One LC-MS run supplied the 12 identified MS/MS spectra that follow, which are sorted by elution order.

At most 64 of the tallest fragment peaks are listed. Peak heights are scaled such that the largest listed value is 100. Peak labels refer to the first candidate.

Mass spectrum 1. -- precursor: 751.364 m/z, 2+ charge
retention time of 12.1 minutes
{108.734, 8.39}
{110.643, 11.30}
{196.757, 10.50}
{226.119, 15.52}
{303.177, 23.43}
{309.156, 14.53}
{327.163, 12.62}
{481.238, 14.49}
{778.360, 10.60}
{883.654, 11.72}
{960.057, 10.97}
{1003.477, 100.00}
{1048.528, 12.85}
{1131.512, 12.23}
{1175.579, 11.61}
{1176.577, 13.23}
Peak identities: 303.18 (y2) | 778.36 (y7) | 1003.48 (y10) | 1175.58 (y12) | 327.16 (b3) | 309.16 (b3-H2O) | 481.24 (b5-H2O) | 226.12 (int. PQ) | 1176.58 (y12 13C)
Sequences that fit:
#1 TPQTAPGATTASDQR, 90%
Modified residues: none

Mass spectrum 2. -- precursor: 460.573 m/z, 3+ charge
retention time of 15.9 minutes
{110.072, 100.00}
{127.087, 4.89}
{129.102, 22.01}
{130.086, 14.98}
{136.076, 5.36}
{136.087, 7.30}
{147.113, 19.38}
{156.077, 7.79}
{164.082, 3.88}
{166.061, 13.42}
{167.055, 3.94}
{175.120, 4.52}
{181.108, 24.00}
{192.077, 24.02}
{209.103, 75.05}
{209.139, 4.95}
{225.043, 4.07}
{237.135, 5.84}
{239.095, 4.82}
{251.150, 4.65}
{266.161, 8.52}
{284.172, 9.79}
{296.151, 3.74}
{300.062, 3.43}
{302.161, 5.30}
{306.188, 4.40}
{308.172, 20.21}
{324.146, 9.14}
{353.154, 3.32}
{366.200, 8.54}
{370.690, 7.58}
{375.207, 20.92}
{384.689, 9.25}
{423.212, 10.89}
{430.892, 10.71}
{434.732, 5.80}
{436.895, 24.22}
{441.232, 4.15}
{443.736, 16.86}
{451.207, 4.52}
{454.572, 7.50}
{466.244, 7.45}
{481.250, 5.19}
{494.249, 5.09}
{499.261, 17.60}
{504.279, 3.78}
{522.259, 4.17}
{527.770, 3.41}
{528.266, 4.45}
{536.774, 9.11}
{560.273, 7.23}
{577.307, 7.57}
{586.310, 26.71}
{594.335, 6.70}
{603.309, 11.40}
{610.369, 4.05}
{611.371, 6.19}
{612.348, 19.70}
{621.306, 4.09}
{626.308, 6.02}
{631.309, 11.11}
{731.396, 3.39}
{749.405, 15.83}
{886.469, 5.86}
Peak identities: 147.11 (y1) | 284.17 (y2) | 499.26 (y4) | 612.35 (y5) | 749.41 (y6) | 375.21 (y6++) | 886.47 (y7) | 443.74 (y7++) | 536.77 (y8++) | 586.31 (y9++) | 436.90 (y10+++) | 209.10 (b2) | 308.17 (b3) | 494.25 (b4) | 631.31 (b5) | 384.69 (b6++) | 441.23 (b7++) | 129.10 (y1-H2O) | 130.09 (y1-NH3) | 266.16 (y2-H2O) | 481.25 (y4-H2O) | 594.34 (y5-H2O) | 731.40 (y6-H2O) | 366.20 (y6-H2O++) | 434.73 (y7-H2O++) | 527.77 (y8-H2O++) | 528.27 (y8-NH3++) | 577.31 (y9-H2O++) | 181.11 (a2) | 454.57 (precursor-H2O+++) | 209.14 (int. HV-CO) | 237.14 (int. HV) | 251.15 (int. HL) | 296.15 (int. WH-CO) | 324.15 (int. WH) | 353.15 (int. SQH) | 423.21 (int. HVW) | 466.24 (int. HLSQ) | 560.27 (int. HVWH) | 110.07 (Imm-H)
Sequences that fit:
#1 AHVWHHLSQHK, 99%
Modified residues: none

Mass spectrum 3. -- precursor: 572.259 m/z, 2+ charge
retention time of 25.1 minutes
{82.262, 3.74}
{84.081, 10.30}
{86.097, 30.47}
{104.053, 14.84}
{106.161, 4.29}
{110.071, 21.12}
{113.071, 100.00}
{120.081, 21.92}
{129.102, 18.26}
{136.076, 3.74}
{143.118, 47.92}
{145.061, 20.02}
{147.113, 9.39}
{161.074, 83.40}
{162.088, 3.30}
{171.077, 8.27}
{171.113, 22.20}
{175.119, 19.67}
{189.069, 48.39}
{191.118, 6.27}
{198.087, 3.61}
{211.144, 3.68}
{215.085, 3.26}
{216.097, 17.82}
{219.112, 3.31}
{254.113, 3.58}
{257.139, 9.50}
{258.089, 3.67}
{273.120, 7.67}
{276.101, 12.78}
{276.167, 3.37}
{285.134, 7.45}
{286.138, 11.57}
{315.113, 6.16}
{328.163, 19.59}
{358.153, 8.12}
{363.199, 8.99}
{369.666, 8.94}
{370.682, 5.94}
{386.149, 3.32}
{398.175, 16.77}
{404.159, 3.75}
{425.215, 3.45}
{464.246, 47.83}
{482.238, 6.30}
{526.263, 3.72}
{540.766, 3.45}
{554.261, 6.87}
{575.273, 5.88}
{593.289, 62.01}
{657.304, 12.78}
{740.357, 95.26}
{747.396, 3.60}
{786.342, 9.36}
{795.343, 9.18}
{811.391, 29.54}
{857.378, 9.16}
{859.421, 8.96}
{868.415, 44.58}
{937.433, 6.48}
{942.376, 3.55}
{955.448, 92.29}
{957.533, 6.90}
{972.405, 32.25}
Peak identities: 175.12 (y1) | 276.17 (y2) | 363.20 (y3) | 464.25 (y4) | 593.29 (y5) | 740.36 (y6) | 370.68 (y6++) | 811.39 (y7) | 868.42 (y8) | 955.45 (y9) | 189.07 (b2) | 276.10 (b3) | 404.16 (b5) | 575.27 (y5-H2O) | 937.43 (y9-H2O) | 258.09 (b3-H2O) | 315.11 (b4-H2O) | 386.15 (b5-H2O) | 161.07 (a2) | 145.06 (int. SG) | 191.12 (int. AF-CO) | 198.09 (int. SGA-H2O) | 216.10 (int. SGA) | 219.11 (int. AF) | 104.05 (Imm-M) | 120.08 (Imm-F)
Sequences that fit:
#1 GMSGAFETSTR, 99%
Modified residues: none
Looks chimeric with: AVDAEMTYSR, charge 2, m/z 571.76; its peaks: 171.11 (b2) | 286.14 (b3) | 425.22 (y3) | 526.26 (y4) | 657.30 (y5) | 786.34 (y6) | 857.38 (y7) | 972.41 (y8)

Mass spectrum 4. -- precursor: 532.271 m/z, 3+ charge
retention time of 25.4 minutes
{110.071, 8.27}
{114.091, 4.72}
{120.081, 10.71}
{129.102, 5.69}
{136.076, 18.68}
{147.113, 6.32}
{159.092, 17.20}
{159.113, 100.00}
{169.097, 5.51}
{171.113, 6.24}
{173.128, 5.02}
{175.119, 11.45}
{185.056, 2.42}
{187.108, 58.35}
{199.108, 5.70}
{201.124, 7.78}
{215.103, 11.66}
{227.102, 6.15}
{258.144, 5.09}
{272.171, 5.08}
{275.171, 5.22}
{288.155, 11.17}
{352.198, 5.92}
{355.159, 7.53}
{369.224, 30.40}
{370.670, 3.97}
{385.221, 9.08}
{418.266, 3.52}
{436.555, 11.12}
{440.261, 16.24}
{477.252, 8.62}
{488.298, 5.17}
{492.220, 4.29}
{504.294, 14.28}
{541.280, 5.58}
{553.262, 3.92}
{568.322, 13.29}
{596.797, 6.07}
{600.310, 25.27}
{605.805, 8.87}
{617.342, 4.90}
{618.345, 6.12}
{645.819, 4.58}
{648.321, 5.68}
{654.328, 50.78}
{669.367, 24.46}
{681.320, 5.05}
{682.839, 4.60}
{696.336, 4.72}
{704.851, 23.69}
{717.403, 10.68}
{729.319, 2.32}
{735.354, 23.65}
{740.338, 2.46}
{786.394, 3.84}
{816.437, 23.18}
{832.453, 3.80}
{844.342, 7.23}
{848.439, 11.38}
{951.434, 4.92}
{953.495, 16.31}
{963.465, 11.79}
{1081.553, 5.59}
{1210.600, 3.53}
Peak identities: 175.12 (y1) | 272.17 (y2) | 369.22 (y3) | 440.26 (y4) | 568.32 (y5) | 669.37 (y6) | 816.44 (y7) | 953.50 (y8) | 477.25 (y8++) | 1081.55 (y9) | 541.28 (y9++) | 1210.60 (y10) | 605.81 (y10++) | 654.33 (y11++) | 436.56 (y11+++) | 704.85 (y12++) | 187.11 (b2) | 288.16 (b3) | 352.20 (y3-NH3) | 596.80 (y10-H2O++) | 645.82 (y11-NH3++) | 696.34 (y12-NH3++) | 169.10 (b2-H2O) | 159.11 (a2) | 171.11 (int. TP-CO) | 173.13 (int. VT-CO) | 199.11 (int. TP) | 201.12 (int. VT) | 227.10 (int. PE) | 355.16 (int. PEQ) | 492.22 (int. PEQH) | 740.34 (int. PEQHFT) | 110.07 (Imm-H) | 120.08 (Imm-F)
Sequences that fit:
#1 SVTPEQHFTQAPPR, 99%
Modified residues: none

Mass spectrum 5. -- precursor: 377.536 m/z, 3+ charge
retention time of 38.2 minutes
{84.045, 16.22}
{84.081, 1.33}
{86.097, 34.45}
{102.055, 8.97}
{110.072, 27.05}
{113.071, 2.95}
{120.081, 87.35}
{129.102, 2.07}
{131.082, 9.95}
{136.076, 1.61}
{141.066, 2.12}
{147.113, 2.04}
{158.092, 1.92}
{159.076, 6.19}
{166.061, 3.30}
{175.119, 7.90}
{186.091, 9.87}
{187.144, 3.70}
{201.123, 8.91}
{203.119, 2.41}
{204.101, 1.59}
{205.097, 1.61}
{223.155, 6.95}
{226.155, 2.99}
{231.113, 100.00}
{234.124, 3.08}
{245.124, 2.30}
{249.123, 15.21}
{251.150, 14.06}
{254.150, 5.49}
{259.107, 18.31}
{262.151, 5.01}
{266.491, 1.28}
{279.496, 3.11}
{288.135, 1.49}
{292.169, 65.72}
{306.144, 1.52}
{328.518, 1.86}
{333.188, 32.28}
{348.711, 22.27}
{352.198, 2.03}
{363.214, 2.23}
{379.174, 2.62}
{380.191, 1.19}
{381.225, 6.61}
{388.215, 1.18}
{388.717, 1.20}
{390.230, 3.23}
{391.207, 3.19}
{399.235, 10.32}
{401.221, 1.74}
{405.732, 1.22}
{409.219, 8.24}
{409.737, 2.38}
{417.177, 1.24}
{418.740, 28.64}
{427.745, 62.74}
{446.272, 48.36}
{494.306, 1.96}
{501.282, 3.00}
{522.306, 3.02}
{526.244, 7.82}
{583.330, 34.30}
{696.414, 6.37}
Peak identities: 175.12 (y1) | 262.15 (y2) | 333.19 (y3) | 446.27 (y4) | 583.33 (y5) | 292.17 (y5++) | 696.41 (y6) | 348.71 (y6++) | 399.24 (y7++) | 266.49 (y7+++) | 427.75 (y8++) | 501.28 (y9++) | 158.09 (y1-NH3) | 245.12 (y2-NH3) | 390.23 (y7-H2O++) | 418.74 (y8-H2O++) | 259.11 (b2-H2O) | 417.18 (b4-H2O) | 102.06 (a1) | 249.12 (a2) | 306.14 (a3) | 131.08 (int. GT-CO) | 141.07 (int. GT-H2O) | 159.08 (int. GT) | 205.10 (int. FG) | 223.16 (int. LH-CO) | 251.15 (int. LH) | 352.20 (int. TLH) | 409.22 (int. GTLH) | 84.05 (Imm-E-H2O) | 86.10 (Imm-L/I) | 110.07 (Imm-H) | 120.08 (Imm-F)
Sequences that fit:
#1 EFGTLHIASR, 99%
Modified residues: none

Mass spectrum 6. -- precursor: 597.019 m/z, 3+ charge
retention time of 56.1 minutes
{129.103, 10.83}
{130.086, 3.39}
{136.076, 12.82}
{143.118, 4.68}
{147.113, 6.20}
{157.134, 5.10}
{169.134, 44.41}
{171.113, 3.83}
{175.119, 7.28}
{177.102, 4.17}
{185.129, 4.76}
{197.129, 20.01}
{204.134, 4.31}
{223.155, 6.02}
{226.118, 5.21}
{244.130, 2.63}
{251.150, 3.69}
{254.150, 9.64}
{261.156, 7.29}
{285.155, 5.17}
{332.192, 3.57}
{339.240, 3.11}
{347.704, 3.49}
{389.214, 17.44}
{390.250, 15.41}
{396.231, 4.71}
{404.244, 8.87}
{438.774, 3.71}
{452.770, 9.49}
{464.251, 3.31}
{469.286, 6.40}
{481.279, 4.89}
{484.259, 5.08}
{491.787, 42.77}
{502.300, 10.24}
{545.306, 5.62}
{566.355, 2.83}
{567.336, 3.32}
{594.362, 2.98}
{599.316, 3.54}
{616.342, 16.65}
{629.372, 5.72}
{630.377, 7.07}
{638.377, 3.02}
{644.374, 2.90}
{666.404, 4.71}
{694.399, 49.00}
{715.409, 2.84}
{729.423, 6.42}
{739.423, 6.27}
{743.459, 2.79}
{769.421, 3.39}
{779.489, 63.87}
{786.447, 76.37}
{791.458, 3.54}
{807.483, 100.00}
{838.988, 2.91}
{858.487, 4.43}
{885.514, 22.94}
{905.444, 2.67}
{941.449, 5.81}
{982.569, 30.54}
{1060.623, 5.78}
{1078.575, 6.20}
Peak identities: 147.11 (y1) | 261.16 (y2) | 332.19 (y3) | 389.21 (y4) | 502.30 (y5) | 616.34 (y6) | 729.42 (y7) | 786.45 (y8) | 885.51 (y9) | 982.57 (y10) | 491.79 (y10++) | 185.13 (b2) | 469.29 (b4) | 694.40 (b7) | 347.70 (b7++) | 807.48 (b8) | 404.24 (b8++) | 452.77 (b9++) | 1060.62 (b11) | 644.37 (b13++) | 129.10 (y1-H2O) | 130.09 (y1-NH3) | 244.13 (y2-NH3) | 599.32 (y6-NH3) | 769.42 (y8-NH3) | 157.13 (a2) | 666.40 (a7) | 779.49 (a8) | 143.12 (int. GI-CO) | 169.13 (int. PV-CO) | 171.11 (int. GI) | 197.13 (int. PV) | 226.12 (int. PAG) | 254.15 (int. PVG) | 285.16 (int. GLN) | 481.28 (int. PVGLN) | 594.36 (int. PVGLNI)
Sequences that fit:
#1 LAQRPAGIPVGLNIGANK, 99%
Modified residues: none

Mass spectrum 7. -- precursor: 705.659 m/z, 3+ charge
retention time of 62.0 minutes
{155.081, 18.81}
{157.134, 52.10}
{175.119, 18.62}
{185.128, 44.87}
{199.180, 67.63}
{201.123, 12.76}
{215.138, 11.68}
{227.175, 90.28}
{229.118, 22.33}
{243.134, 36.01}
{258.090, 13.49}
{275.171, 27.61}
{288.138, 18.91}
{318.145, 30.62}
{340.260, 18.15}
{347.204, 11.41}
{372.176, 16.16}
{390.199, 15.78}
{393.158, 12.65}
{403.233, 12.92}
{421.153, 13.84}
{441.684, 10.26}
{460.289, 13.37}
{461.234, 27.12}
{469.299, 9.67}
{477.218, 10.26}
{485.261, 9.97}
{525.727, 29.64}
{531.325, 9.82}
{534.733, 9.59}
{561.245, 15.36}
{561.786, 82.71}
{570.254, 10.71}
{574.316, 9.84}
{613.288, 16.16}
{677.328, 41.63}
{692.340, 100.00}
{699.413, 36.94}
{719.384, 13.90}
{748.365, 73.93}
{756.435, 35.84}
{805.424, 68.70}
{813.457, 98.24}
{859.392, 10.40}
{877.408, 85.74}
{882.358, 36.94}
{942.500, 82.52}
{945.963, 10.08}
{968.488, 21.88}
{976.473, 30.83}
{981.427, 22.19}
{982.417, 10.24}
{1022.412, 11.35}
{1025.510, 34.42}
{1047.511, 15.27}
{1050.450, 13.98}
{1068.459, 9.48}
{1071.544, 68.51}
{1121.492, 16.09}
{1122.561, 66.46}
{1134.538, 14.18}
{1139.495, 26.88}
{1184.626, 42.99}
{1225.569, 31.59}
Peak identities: 275.17 (y3) | 390.20 (y4) | 461.23 (y5) | 574.32 (y6) | 677.33 (y7) | 748.37 (y8) | 877.41 (y9) | 976.47 (y10) | 1047.51 (y11) | 1134.54 (y12) | 229.12 (b2) | 882.36 (b8) | 441.68 (b8++) | 981.43 (b9) | 1068.46 (b10) | 534.73 (b10++) | 1139.50 (b11) | 570.25 (b11++) | 859.39 (y9-H2O) | 1050.45 (b10-H2O) | 525.73 (b10-H2O++) | 1121.49 (b11-H2O) | 561.25 (b11-H2O++) | 201.12 (a2) | 288.14 (int. ACI)
Sequences that fit:
#1 IDGDHESQVSAVEACIADGAK, 90%

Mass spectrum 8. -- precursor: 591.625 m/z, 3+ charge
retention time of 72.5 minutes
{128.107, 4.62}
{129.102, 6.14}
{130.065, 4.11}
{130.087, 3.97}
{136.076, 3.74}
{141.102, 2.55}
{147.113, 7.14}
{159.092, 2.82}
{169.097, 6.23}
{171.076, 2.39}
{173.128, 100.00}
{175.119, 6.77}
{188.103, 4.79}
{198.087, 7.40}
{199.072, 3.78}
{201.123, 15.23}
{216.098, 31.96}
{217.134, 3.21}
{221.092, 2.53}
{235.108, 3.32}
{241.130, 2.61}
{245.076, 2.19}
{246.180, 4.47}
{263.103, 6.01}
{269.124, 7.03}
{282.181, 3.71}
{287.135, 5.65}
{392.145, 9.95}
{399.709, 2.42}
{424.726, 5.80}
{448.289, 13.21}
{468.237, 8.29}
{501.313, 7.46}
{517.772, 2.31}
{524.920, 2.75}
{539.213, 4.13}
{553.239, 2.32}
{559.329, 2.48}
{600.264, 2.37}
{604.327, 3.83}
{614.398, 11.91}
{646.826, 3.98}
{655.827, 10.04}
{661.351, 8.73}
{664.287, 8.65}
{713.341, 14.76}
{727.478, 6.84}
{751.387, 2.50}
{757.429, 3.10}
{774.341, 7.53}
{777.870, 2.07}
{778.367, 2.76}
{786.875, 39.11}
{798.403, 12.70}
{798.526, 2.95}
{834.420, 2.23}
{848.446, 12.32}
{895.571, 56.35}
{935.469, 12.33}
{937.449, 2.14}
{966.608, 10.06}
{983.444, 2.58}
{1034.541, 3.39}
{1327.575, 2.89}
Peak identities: 147.11 (y1) | 246.18 (y2) | 661.35 (y6) | 798.40 (y7) | 399.71 (y7++) | 935.47 (y8) | 468.24 (y8++) | 1034.54 (y9) | 517.77 (y9++) | 655.83 (y11++) | 713.34 (y12++) | 786.88 (y13++) | 524.92 (y13+++) | 201.12 (b2) | 129.10 (y1-H2O) | 130.09 (y1-NH3) | 646.83 (y11-H2O++) | 777.87 (y13-H2O++) | 778.37 (y13-NH3++) | 173.13 (a2) | 235.11 (int. FD-CO) | 245.08 (int. DE) | 263.10 (int. FD) | 392.15 (int. FDE) | 539.21 (int. FDEF)
Sequences that fit:
#1 SIFDEFVHHASEQVK, 99%
Modified residues: none

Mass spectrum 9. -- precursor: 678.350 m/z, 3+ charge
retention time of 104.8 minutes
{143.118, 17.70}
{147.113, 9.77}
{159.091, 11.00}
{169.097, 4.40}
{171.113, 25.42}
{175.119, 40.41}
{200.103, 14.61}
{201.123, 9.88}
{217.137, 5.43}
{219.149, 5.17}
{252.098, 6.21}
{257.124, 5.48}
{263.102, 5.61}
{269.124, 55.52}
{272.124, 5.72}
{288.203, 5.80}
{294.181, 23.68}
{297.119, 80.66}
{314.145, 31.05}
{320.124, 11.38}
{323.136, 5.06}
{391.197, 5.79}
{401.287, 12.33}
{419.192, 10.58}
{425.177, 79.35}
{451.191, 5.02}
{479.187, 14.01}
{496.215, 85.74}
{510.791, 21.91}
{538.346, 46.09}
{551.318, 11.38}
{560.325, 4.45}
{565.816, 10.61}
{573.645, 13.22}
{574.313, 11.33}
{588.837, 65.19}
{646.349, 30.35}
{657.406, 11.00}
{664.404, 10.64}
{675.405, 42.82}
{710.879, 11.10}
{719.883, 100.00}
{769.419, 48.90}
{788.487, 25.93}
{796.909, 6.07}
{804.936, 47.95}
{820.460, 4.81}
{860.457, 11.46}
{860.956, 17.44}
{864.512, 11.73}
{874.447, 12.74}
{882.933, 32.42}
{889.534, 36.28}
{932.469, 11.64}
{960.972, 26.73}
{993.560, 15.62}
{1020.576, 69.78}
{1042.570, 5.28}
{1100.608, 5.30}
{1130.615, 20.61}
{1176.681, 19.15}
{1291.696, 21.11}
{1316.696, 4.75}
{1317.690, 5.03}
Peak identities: 175.12 (y1) | 288.20 (y2) | 401.29 (y3) | 538.35 (y4) | 675.41 (y5) | 788.49 (y6) | 889.53 (y7) | 1020.58 (y8) | 510.79 (y8++) | 560.33 (y9++) | 588.84 (y10++) | 1291.70 (y11) | 646.35 (y11++) | 719.88 (y12++) | 769.42 (y13++) | 804.94 (y14++) | 297.12 (b4) | 425.18 (b5) | 496.22 (b6) | 551.32 (y9-H2O++) | 710.88 (y12-H2O++) | 860.46 (y15-NH3++) | 479.19 (b6-NH3) | 269.12 (a4) | 143.12 (int. AV-CO) | 171.11 (int. AV) | 200.10 (int. AQ) | 257.12 (int. GAQ) | 263.10 (int. FD) | 272.12 (int. DGV) | 314.15 (int. GGAQ) | 320.12 (int. FDG) | 419.19 (int. VFDG) | 860.96 (y15-NH3++ 13C)
Sequences that fit:
#1 [Gln->pyro-Glu]-QGGAQAVFDGVMTLHHLLR, 99%
Modified residues: cyclisation to pyroglutamate on the N-terminus

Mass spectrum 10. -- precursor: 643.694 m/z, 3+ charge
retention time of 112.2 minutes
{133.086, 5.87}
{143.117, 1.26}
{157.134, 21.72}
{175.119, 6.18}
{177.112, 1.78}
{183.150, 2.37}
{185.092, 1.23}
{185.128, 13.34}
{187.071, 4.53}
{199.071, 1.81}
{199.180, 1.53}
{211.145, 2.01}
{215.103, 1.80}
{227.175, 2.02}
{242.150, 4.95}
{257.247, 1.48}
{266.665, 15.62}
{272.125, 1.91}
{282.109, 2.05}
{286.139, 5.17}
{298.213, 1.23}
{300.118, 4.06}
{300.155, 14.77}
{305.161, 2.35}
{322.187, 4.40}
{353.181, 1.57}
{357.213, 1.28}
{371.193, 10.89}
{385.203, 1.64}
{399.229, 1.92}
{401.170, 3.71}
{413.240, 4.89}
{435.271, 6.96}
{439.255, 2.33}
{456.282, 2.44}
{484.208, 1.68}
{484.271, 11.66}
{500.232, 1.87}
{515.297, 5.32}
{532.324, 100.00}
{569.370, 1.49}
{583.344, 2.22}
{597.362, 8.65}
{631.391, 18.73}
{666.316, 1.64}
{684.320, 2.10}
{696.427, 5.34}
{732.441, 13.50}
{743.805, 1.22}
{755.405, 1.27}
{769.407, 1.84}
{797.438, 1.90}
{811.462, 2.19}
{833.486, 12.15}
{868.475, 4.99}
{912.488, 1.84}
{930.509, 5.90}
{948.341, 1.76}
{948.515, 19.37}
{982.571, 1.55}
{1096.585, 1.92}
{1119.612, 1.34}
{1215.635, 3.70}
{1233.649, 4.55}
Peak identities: 175.12 (y1) | 322.19 (y2) | 435.27 (y3) | 532.32 (y4) | 266.67 (y4++) | 631.39 (y5) | 732.44 (y6) | 833.49 (y7) | 948.52 (y8) | 1233.65 (y11) | 185.13 (b2) | 242.15 (b3) | 371.19 (b4) | 484.27 (b5) | 597.36 (b6) | 696.43 (b7) | 811.46 (b8) | 868.48 (b9) | 1096.59 (b11) | 305.16 (y2-NH3) | 515.30 (y4-NH3) | 930.51 (y8-H2O) | 1215.64 (y11-H2O) | 353.18 (b4-H2O) | 157.13 (a2) | 456.28 (a5) | 183.15 (int. PL-CO) | 187.07 (int. GE) | 199.18 (int. LI-CO) | 211.15 (int. PL) | 215.10 (int. VD) | 227.18 (int. LI) | 272.13 (int. VDG) | 286.14 (int. DGI) | 300.16 (int. LGE) | 401.17 (int. DGID) | 413.24 (int. LGEL)
Sequences that fit:
#1 ALGELIVDGIDTTVPLFR, 99%
Modified residues: none

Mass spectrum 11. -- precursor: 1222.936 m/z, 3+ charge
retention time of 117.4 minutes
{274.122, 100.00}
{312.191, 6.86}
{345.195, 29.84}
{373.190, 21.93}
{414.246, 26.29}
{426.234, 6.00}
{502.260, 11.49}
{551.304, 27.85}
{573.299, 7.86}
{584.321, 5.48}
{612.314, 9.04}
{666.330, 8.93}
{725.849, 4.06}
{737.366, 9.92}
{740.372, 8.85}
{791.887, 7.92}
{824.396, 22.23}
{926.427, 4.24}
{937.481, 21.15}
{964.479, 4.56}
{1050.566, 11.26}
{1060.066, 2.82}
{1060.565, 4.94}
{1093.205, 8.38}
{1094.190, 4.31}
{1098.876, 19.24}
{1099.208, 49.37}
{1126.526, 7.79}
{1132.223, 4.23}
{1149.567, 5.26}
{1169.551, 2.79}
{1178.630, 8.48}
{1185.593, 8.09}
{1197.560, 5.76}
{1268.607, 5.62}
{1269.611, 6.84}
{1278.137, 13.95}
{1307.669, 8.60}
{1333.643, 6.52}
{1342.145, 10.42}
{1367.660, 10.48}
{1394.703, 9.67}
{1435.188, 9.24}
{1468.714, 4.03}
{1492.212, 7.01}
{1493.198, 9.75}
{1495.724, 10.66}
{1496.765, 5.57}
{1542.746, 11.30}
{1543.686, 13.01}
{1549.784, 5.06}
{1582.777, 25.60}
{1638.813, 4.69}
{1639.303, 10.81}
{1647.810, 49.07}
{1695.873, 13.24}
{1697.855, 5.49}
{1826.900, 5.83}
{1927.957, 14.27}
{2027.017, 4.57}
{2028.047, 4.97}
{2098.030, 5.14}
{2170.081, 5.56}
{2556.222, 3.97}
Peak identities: 414.25 (y4) | 551.30 (y5) | 666.33 (y6) | 737.37 (y7) | 824.40 (y8) | 937.48 (y9) | 1050.57 (y10) | 1178.63 (y11) | 1307.67 (y12) | 1394.70 (y13) | 1582.78 (y15) | 791.89 (y15++) | 1695.87 (y16) | 1826.90 (y17) | 1927.96 (y18) | 964.48 (y18++) | 2027.02 (y19) | 1149.57 (y22++) | 1342.15 (y26++) | 1435.19 (y27++) | 1492.21 (y28++) | 1542.75 (y29++) | 1647.81 (y31++) | 274.12 (b3) | 373.19 (b4) | 1269.61 (y25-NH3++) | 1333.64 (y26-NH3++) | 1638.81 (y31-H2O++) | 1639.30 (y31-NH3++) | 345.20 (a4) | 312.19 (int. PIT) | 426.23 (int. PITN) | 612.31 (int. PITNW) | 740.37 (int. PITNWQ)
Sequences that fit:
#1 AMAVPITNWQGEAEAAVTMISTSEQILSADHPAAR, 99%
Modified residues: none

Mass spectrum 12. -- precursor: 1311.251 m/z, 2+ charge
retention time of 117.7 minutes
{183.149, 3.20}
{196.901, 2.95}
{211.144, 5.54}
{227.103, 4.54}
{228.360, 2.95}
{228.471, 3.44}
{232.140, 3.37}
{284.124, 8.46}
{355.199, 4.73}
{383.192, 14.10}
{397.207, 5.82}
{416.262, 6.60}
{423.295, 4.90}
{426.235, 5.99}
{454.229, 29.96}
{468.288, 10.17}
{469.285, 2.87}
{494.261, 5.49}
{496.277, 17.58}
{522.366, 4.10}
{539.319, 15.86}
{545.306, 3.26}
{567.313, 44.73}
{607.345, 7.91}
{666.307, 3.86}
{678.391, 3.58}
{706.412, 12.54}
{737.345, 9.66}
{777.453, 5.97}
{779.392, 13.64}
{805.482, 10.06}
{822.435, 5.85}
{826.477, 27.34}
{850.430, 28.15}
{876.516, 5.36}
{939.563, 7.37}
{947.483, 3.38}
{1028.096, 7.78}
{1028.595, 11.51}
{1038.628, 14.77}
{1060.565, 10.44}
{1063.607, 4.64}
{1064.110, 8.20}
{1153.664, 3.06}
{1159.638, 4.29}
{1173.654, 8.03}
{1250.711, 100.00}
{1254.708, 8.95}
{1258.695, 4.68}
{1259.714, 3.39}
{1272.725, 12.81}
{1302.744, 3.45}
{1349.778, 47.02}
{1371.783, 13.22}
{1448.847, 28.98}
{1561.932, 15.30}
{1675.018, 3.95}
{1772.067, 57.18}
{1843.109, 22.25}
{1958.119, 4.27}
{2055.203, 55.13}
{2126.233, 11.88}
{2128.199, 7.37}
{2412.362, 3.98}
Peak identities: 232.14 (y2) | 416.26 (y4) | 545.31 (y5) | 826.48 (y8) | 939.56 (y9) | 1038.63 (y10) | 1153.66 (y11) | 1250.71 (y12) | 1349.78 (y13) | 1448.85 (y14) | 1561.93 (y15) | 1675.02 (y16) | 1772.07 (y17) | 1843.11 (y18) | 1958.12 (y19) | 2055.20 (y20) | 1028.10 (y20++) | 2126.23 (y21) | 1063.61 (y21++) | 1254.71 (y25++) | 211.14 (b2) | 397.21 (b4) | 496.28 (b5) | 567.31 (b6) | 779.39 (b8) | 850.43 (b9) | 947.48 (b10) | 1060.57 (b11) | 1173.65 (b12) | 1272.73 (b13) | 1371.78 (b14) | 183.15 (a2) | 539.32 (a6) | 822.44 (a9) | 1302.74 (precursor-NH3++) | 227.10 (int. PE) | 284.12 (int. PEG) | 383.19 (int. PEGV) | 423.30 (int. PLLV) | 454.23 (int. PEGVA) | 494.26 (int. PDAPL) | 522.37 (int. PLLVV) | 607.35 (int. PDAPLL) | 1028.60 (y20++ 13C) | 1064.11 (y21++ 13C)
Sequences that fit:
#1 IPEGVAPDAPLLVVPDVLPALEALGR, 99%
Modified residues: none

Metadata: Material from Paracoccus denitrificans SD1 was analysed. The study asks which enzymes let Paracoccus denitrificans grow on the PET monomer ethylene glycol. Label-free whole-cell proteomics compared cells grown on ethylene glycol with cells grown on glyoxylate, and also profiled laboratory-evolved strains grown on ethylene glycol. Experimental condition: material: cells. Protein digestion was performed with trypsin. Acquisition: HCD on Orbitrap Exploris 480.